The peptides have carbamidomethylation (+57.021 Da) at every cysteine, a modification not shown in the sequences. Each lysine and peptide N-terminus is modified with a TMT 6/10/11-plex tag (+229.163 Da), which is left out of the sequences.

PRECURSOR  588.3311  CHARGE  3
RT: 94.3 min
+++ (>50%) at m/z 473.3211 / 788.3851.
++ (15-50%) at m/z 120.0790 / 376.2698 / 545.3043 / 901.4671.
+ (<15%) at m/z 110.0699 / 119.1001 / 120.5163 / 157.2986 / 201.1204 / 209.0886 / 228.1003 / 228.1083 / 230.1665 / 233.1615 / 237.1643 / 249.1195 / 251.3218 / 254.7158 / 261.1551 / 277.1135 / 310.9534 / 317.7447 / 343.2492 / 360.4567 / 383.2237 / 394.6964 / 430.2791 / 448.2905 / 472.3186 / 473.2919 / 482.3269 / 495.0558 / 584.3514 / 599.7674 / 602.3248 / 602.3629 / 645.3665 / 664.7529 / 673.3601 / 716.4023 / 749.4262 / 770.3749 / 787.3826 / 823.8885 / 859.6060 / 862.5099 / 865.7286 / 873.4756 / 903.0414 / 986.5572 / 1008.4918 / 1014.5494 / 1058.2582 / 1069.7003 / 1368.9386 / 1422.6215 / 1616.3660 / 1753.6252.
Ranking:
1) LSN[+0.9840]GADILFEPK [99%]
Modifications: deamidation on N3
Elemental formula: C75[13C]8H133N15[15N]2O24
Share of listed intensity explained: 84%
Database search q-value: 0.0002
Source protein: Janus kinase and microtubule-interacting protein 1 (Jakmip1, Q8BVL9)
Protein positions: 611-622
Species: Mus musculus
Observed mass: 1761.971 Da
Order not shown by the fragments: none
Fragment annotation: 120.0790 [immonium F], 230.1665 [whole tag], 233.1615 [int(LF-28)], 237.1643 [y2^2], 249.1195 [int(FE-28)], 261.1551 [int(LF)], 277.1135 [int(FE)], 343.2492 [b1], 376.2698 [y1], 430.2791 [b2], 473.3211 [y2], 545.3043 [b3], 584.3514 [y3-18], 602.3248 [b4], 602.3629 [y3], 645.3665 [a5], 673.3601 [b5], 749.4262 [y4], 770.3749 [b6-18], 788.3851 [b6], 862.5099 [y5], 873.4756 [a7], 901.4671 [b7], 986.5572 [a8], 1014.5494 [b8]

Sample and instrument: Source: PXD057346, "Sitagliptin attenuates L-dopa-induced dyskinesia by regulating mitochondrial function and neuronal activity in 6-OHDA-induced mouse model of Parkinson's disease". Sample source (organism): Mus musculus. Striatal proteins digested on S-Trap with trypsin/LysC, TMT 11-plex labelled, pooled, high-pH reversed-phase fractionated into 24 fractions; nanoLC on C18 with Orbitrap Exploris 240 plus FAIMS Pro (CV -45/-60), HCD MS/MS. Recorded for this sample: run type: fraction series; material: striatum; mixed conditions: vehicle + L-dopa and sitagliptin + L-dopa; fraction: fraction 05. Enzymatic digestion was performed using trypsin. Setup: Orbitrap Exploris 240, HCD.